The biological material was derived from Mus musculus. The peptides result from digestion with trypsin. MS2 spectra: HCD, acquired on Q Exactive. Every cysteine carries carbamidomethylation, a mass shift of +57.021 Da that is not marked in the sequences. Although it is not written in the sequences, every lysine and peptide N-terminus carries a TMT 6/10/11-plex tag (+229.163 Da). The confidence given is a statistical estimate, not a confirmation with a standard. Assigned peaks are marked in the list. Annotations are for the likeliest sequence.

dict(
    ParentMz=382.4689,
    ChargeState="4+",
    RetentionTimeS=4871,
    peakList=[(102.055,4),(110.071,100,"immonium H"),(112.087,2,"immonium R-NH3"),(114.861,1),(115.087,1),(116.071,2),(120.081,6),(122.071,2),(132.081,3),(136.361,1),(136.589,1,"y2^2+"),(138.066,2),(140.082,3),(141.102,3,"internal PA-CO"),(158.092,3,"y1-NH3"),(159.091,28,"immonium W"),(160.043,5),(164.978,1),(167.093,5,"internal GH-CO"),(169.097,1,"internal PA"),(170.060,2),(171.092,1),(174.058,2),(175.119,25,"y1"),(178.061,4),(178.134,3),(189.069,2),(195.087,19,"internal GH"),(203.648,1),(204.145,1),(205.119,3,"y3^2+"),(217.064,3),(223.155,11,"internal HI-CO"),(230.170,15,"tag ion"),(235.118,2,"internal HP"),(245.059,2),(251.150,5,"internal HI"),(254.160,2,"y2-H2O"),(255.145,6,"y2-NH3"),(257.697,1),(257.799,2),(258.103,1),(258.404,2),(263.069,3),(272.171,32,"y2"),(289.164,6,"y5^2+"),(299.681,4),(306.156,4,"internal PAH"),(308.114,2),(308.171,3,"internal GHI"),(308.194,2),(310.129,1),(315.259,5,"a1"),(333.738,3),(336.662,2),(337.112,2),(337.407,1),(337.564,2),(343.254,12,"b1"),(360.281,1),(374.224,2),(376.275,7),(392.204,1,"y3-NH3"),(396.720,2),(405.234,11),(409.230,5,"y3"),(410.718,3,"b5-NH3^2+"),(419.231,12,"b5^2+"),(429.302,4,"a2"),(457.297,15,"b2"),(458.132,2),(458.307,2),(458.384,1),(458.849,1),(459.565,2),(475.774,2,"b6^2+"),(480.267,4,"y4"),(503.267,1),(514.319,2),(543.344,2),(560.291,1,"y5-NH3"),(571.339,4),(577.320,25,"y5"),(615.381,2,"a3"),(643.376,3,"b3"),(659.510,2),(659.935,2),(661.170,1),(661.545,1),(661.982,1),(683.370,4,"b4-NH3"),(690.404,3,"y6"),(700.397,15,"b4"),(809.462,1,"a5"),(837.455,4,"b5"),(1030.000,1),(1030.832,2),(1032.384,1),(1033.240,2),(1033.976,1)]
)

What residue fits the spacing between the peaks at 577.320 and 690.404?
The match is leucine or isoleucine (L/I): gap 113.084, residue mass 113.084.

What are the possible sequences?
LNWGHIPAHPR
P(correct): 99%
Also possible: none

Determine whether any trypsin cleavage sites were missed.
None.

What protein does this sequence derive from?
Basement membrane-specific heparan sulfate proteoglycan core protein (Hspg2, Q05793), residues 442 to 452.

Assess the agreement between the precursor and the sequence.
The m/z calculates to 382.4690, so the error is -0.3 ppm.

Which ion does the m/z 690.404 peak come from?
You are looking at y6 at m/z 690.404, which corresponds to the last 6 residues (IPAHPR), charge 1+.